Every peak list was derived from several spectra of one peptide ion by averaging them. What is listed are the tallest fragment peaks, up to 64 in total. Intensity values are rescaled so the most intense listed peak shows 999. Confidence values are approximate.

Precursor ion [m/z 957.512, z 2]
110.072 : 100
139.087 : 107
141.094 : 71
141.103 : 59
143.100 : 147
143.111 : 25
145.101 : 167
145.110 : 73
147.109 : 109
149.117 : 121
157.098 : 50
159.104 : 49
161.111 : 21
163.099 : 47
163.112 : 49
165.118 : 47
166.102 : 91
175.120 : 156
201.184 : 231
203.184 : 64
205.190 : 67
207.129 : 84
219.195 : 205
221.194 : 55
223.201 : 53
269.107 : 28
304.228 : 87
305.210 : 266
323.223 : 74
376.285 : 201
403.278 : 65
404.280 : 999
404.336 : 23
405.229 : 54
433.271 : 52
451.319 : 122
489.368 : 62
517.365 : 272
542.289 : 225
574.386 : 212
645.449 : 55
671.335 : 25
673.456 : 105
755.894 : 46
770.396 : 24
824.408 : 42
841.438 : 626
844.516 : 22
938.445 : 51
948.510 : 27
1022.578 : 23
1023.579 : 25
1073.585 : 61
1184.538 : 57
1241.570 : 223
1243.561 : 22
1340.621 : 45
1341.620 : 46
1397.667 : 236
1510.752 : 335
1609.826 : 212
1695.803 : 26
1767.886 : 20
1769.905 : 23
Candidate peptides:
1. [iTRAQ8plex]-VIGVGGGGGN[Deamidated]AVEHMVR - high, 99%
Elemental formula: C74[13C]7H136N25[15N]O25S
Share of listed intensity explained: 62%
Bond coverage: 12 of 16
From protein: Cell division protein FtsZ (ftsZ, P0A9A6)
Position in protein: 15-31
Taxon: Escherichia coli
Order taken from the database: G8-N10, M15-V16
Peak identities:
404.280: b1
841.438: y7
1510.752: y16
517.365: b2
305.210: tag ion
1397.667: y15
542.289: y4
1241.570: y13
574.386: b3
376.285: a1
175.120: y1
673.456: b4
110.072: immonium H
489.368: a2
1073.585: b10
1184.538: y12
405.229: y3
938.445: y8-H2O
157.098: int(GV)
755.894: y16²⁺
1341.620: y14 M+1
1340.621: y14
824.408: y7-NH3
269.107: int(HM)
948.510: precursor-H2O²⁺
671.335: y5
770.396: y6
844.516: b7

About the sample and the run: The sample was sourced from Escherichia coli. Which fragmentation method? HCD.